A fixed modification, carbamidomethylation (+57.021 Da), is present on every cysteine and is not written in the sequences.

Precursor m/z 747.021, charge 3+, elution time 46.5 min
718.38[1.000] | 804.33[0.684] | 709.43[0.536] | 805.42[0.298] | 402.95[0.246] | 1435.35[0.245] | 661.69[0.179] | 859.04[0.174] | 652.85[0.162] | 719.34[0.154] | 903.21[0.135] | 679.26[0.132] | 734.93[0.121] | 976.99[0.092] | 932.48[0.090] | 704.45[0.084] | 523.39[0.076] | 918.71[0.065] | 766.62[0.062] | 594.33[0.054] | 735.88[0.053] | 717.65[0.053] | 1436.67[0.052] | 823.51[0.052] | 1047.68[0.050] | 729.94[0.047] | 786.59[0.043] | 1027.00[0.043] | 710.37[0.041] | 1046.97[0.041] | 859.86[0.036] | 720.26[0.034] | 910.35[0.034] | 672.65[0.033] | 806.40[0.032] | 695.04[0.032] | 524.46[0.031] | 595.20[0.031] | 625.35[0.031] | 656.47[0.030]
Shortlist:
1. GETFSCM[Oxidation]VGHEALPLAFTQK (confidence 0.99)
Modifications: oxidation on M7
Formula: C98H151N25O31S2
Monoisotopic mass: 2238.0449 Da
Share of listed intensity explained: 76%
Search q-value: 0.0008
What each peak is: 402.95 -> y7^2 | 523.39 -> y4 | 524.46 -> y4 isotope | 594.33 -> y5 | 652.85 -> b12-18^2 | 656.47 -> y12^2 | 661.69 -> b12^2 | 709.43 -> b13-18^2 | 718.38 -> b13^2 | 804.33 -> y7 | 805.42 -> y7 isotope | 823.51 -> b15^2 | 859.04 -> b16^2 | 903.21 -> y16^2 | 910.35 -> b8-18 | 932.48 -> b17^2 | 1027.00 -> y18^2 | 1046.97 -> b19^2 | 1435.35 -> b13

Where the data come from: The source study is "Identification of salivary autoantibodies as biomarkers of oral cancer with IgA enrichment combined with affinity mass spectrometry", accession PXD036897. Organism of origin: Homo sapiens. Sample conditions: run type: fraction series; strain: OECM-1 and SCC4 cell lysate (mixed); material: antigens immunoprecipitated with salivary IgA; treatment: pull-down with pooled salivary IgA (peptide M beads); extract: SDS-PAGE in-gel tryptic digest; fraction: gel slice 06. Proteins were proteolysed with trypsin. Setup: LTQ Orbitrap XL, CID. MS2 resolution: low (0.5 m/z tolerance).